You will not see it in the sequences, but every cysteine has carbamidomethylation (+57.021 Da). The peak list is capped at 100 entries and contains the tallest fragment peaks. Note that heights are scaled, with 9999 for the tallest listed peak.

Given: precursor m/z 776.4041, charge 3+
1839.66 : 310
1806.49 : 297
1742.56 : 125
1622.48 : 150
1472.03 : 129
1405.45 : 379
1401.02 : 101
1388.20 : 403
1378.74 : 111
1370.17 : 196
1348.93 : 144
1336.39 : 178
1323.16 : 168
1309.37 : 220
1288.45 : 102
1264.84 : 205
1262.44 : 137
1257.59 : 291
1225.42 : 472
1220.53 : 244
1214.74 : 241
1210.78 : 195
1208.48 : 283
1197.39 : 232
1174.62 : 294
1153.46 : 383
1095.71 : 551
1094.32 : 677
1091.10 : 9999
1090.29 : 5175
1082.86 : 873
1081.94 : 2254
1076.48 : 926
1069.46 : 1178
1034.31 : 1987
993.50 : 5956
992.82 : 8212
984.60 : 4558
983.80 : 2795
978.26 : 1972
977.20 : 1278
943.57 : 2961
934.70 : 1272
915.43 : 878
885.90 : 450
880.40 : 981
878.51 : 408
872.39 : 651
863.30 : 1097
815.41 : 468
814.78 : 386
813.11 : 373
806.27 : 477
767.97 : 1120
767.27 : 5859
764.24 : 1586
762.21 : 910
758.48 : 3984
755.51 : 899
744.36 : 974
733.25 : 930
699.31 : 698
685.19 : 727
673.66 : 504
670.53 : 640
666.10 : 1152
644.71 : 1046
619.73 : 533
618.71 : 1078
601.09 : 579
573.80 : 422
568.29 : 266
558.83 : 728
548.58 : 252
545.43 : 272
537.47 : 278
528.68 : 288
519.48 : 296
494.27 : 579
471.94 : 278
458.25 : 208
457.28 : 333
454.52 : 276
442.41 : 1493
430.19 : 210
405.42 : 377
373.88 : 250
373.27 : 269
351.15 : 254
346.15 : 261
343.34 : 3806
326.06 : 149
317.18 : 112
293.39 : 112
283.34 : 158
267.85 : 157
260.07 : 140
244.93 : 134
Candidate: DKLDGNELDLSLSDLNE(me)VPVK
Chance of being right: 85%
Mods: methylation on E17
Formula: C100H167N25O38
Calculated mass: 2326.1904 Da
Backbone bonds with an ion: 7 of 20
From protein: Leucine-rich repeat-containing protein 59 (LRRC59, Q96AG4)
Residues: 13-33
Species: Homo sapiens
Observed mass: 2326.190 Da
Order taken from the database: D1-L10, L12-D14, N16-E17, P19-V20
Explained peaks: 1091.10 b20²⁺, 992.82 b18²⁺, 758.48 b14²⁺, 343.34 y3, 943.57 b17²⁺, 1081.94 b20-H2O²⁺, 442.41 y4, 977.20 y18-H2O²⁺, 934.70 b17-H2O²⁺, 863.30 b16-H2O²⁺ or b16-NH3²⁺, 744.36 a7, 755.51 b7-NH3, 699.31 y6, 601.09 b11²⁺, 568.29 y5-NH3, 1214.74 y11

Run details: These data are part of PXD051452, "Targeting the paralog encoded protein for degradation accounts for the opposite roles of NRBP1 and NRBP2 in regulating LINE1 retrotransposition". The material is from Homo sapiens. Conditions of this sample: strain: MCF-7; material: cells; extract: immunoprecipitate, in-gel trypsin digest. Digestion protease: trypsin. Fragment tolerance: 0.5 m/z.